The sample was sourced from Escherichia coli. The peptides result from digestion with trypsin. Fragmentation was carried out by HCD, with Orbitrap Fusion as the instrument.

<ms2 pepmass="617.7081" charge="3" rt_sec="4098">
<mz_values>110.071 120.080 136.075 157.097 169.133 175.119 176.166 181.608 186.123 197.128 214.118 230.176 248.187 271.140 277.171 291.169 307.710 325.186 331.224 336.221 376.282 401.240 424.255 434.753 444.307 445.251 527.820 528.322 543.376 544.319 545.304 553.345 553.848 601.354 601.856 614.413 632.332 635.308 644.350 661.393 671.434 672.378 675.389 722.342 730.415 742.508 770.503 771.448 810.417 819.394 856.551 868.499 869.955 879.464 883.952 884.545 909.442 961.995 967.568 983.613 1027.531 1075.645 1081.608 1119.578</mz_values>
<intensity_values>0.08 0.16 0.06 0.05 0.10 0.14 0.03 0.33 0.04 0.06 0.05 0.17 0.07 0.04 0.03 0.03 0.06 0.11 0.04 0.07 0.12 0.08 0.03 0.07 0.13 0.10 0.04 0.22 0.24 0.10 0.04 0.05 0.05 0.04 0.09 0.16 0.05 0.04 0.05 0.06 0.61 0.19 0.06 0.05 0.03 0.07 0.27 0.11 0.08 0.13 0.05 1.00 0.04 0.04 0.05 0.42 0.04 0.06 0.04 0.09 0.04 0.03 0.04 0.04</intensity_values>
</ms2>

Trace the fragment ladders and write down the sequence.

Neutral precursor mass: 1850.102 Da, from m/z 617.7081 at charge 3+.

y series, read from the C-terminus, starting from water plus a proton (19.018):
y1 175.119: +156.101 = R
y(n) 445.251: +270.132 = perhaps N + R (order unknown)
y(n) 544.319: +99.068 = V
y(n) 672.378: +128.059 = Q
y(n) 771.448: +99.070 = V
y(n) 868.499: +97.051 = P
y(n) 967.568: +99.069 = V
y(n) 1081.608: +114.040 = N
Step from the final y ion to the whole peptide (MH+): 769.50 = unidentified residues

Stepping through the b ions from the N-terminus, beginning from a proton (1.007):
b1 331.224: +330.217 = T with the terminal +229.16
b2 444.307: +113.083 = L/I
b3 543.376: +99.069 = V
b4 614.413: +71.037 = A
b5 671.434: +57.021 = G
b6 770.503: +99.069 = V
b7 884.545: +114.042 = N
b8 983.613: +99.068 = V

Putting the steps together: (+229.16)-TLVAGVNVPVQV<270.132>R. This is not a full sequence. Read L as L or I.

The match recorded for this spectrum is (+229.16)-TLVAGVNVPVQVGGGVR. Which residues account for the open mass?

The gap of 270.132 is GGGV, calculated 270.133.
Total: 1850.094 Da calculated, 1850.102 Da from the precursor.

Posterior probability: 0.99
Peak labels: {"868.499": "y9", "671.434": "b5", "884.545": "b7", "770.503": "b6", "543.376": "b3", "672.378": "y7", "614.413": "b4", "175.119": "y1", "444.307": "b2", "325.186": "internal-PVQ", "771.448": "y8", "445.251": "y5", "169.133": "internal-VP-CO", "544.319": "y6", "983.613": "b8", "434.753": "y9(2+)", "742.508": "a6", "197.128": "internal-VP", "856.551": "a7", "214.118": "internal-VN", "157.097": "internal-GV", "1081.608": "y11", "331.224": "b1", "967.568": "y10", "271.140": "internal-GVN", "186.123": "internal-VN-CO", "424.255": "internal-VPVQ"}